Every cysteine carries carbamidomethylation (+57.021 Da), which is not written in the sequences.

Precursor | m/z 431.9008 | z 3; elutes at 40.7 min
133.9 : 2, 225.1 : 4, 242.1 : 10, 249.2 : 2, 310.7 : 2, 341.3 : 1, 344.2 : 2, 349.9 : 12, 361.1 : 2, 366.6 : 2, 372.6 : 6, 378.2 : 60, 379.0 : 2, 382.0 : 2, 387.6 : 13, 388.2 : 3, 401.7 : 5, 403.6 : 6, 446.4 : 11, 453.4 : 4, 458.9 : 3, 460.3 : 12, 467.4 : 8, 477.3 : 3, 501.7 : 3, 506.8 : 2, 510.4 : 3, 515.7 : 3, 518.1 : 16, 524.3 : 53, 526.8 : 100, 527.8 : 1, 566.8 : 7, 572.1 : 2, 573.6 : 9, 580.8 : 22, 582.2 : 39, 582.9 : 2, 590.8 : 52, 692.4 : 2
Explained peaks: 133.9 y1 +D; 361.1 y3 +NI; 477.3 y8^2; 526.8 y9^2 +V; 590.8 y10^2 +Q; 242.1 b2 +IQ; 467.4 b8^2; 524.3 b9^2 +N; 349.9 b9^3; 580.8 b10^2 +I; 387.6 b10^3; 225.1 b2-NH3; 518.1 y9-H2O^2 or y9-NH3^2
First choice: IQVRLGEHNID, probability 95%
Theoretical neutral mass: 1292.6837 Da | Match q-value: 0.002 | Neutral mass: 1292.681 Da | Termini: one end was not made by the enzyme | Residues whose order the peaks leave open: R4-H8

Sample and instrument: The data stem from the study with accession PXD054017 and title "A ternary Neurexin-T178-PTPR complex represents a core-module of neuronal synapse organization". The study's record names Mus musculus and Rattus norvegicus. Sample details: material: brain membrane fraction; treatment: affinity purification with anti-NRX3; method: Orbitrap Elite, CID top10. The sample was digested using trypsin. MS2 fragmentation method: CID. The fragment scans are low resolution (about ±0.5 m/z).